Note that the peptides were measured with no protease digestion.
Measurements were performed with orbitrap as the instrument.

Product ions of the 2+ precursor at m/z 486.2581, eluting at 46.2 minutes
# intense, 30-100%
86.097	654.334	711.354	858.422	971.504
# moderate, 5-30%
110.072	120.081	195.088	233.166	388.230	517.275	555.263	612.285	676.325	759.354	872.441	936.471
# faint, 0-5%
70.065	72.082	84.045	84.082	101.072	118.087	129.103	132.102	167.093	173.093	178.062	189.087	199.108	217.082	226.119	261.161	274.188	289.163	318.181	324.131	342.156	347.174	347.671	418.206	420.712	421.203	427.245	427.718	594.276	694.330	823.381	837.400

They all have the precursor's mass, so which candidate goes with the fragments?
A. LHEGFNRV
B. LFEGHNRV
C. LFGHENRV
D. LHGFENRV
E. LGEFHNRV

The peptide is LFGHENRV (C).

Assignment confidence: almost certain, 99%
Peak annotations: 72.082 (imm(V)), 84.045 (imm(E-18)), 86.097 (imm(L/I)), 110.072 (imm(H)), 118.087 (y1), 120.081 (imm(F)), 167.093 (GH-28 internal), 195.088 (GH internal), 233.166 (a2), 261.161 (b2), 274.188 (y2), 318.181 (b3), 324.131 (GHE internal), 342.156 (FGH internal), 347.174 (y6-18^2), 347.671 (y6-17^2), 388.230 (y3), 420.712 (y7-18^2), 421.203 (y7-17^2), 427.718 (b7^2), 517.275 (y4), 654.334 (y5), 694.330 (y6-17), 711.354 (y6), 837.400 (b7-17), 858.422 (y7), 971.504 (precursor)